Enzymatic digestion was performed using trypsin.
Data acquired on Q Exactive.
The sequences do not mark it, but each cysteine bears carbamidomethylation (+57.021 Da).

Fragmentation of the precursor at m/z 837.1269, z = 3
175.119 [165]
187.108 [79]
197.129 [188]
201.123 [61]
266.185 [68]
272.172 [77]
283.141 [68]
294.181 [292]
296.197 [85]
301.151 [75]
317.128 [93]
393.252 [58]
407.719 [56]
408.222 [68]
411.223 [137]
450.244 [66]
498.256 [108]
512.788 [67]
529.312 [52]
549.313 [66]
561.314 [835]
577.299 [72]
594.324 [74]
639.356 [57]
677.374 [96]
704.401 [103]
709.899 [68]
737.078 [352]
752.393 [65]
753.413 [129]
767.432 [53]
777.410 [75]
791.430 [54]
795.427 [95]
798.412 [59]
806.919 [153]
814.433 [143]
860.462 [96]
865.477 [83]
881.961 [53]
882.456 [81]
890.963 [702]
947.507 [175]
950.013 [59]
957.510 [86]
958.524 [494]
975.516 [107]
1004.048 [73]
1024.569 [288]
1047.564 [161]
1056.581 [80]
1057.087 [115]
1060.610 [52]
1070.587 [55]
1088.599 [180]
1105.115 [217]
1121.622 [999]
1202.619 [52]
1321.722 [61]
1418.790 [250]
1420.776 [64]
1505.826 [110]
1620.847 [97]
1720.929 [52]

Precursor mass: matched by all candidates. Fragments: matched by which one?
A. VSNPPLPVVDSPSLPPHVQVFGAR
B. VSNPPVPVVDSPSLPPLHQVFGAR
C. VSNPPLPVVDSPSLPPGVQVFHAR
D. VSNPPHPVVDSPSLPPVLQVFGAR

B (VSNPPVPVVDSPSLPPLHQVFGAR). b and y ions that find a matching peak: 9 for A, 22 for B, 6 for C and 10 for D.

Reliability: 0.99
Labelled peaks:
y1+ 175.119
b2+ 187.108
internal PV 197.129
internal SL 201.123
b3-H2O+ 283.141
internal PPV 294.181
internal VPV 296.197
b3+ 301.151
internal PVPV 393.252
y7++ 407.719
internal NPPV 408.222
internal PVVD 411.223
y4+ 450.244
internal PVVDS 498.256
y9++ 512.788
y5+ 549.313
y10++ 561.314
b6-NH3+ 577.299
b6+ 594.324
y6+ 677.374
y13++ 709.899
y21+++ 737.078
y14++ 753.413
y7+ 814.433
y16++ 860.462
y18-NH3++ 950.013
y18++ 958.524
y9+ 1024.569
y20++ 1056.581
y20++ 13C 1057.087
y21++ 1105.115
y10+ 1121.622
y13+ 1418.790
y14+ 1505.826
y15+ 1620.847